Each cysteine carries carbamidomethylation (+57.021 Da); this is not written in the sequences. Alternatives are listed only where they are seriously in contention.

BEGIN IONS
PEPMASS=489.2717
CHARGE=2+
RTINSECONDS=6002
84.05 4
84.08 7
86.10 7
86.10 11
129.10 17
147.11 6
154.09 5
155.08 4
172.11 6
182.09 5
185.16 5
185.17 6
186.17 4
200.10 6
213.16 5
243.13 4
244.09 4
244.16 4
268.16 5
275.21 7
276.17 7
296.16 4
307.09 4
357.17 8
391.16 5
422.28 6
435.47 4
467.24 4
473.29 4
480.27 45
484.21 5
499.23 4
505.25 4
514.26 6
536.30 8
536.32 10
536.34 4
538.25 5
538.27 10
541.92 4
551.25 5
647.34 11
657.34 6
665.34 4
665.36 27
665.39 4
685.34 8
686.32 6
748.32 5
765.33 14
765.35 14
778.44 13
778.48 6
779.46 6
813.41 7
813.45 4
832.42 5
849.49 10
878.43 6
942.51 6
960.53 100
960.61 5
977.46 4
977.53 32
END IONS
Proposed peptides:
1) QAIENFKK [0.99]
Mods: none
Formula: C44H72N12O13
Monoisotopic mass: 976.5342 Da
Intensity explained: 34%
Bonds covered: 7 of 7
Source protein: Putative beta-lactamase HcpC (hcpC, O25728)
Protein positions: 263-270
Observed mass: 976.529 Da
Order taken from the database: none
Peak identities: 84.08 = imm(K-NH3) | 86.10 = imm(L/I) | 147.11 = y1 | 172.11 = a2 | 182.09 = b2-H2O | 200.10 = b2 | 275.21 = y2 | 296.16 = b3-NH3 | 391.16 = int. ENF | 422.28 = y3 | 480.27 = p-H2O++ | 536.32 = y4 | 538.27 = b5-H2O | 647.34 = y5-H2O | 665.36 = y5 | 685.34 = b6-H2O | 686.32 = b6-NH3 | 778.44 = y6 | 849.49 = y7

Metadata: Conditions of this sample: organism: Helicobacter pylori. Proteins were digested with trypsin.